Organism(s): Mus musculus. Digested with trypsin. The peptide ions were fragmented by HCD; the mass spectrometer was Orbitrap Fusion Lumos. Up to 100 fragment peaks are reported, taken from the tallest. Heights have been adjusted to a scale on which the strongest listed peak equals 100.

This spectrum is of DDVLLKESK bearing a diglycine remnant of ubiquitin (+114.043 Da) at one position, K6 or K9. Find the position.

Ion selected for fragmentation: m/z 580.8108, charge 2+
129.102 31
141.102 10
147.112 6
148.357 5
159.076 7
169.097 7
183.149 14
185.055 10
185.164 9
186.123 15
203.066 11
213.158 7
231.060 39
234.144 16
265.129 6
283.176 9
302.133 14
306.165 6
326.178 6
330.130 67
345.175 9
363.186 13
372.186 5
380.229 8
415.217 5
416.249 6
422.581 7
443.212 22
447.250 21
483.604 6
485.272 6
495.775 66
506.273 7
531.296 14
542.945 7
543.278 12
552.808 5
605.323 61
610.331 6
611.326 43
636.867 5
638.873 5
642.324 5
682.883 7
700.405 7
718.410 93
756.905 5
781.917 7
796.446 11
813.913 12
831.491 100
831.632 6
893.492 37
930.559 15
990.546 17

With the modification at K6, the peptide reads DDVLLK(gg)ESK. y1 at 147.112, y2 at 234.144 and y3 at 363.186 can be matched with the modification on K6, but not with it on K9.

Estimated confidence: 99%
Assigned peaks:
  129.102 y1-H2O
  147.112 y1
  185.164 VL-CO internal
  203.066 a2
  213.158 VL internal
  231.060 b2
  234.144 y2
  302.133 a3
  330.130 b3
  345.175 y3-H2O
  363.186 y3
  372.186 K(gg)E internal
  415.217 a4
  416.249 y6^2
  443.212 b4
  485.272 LK(gg)E internal
  605.323 y4
  718.410 y5
  831.491 y6
  930.559 y7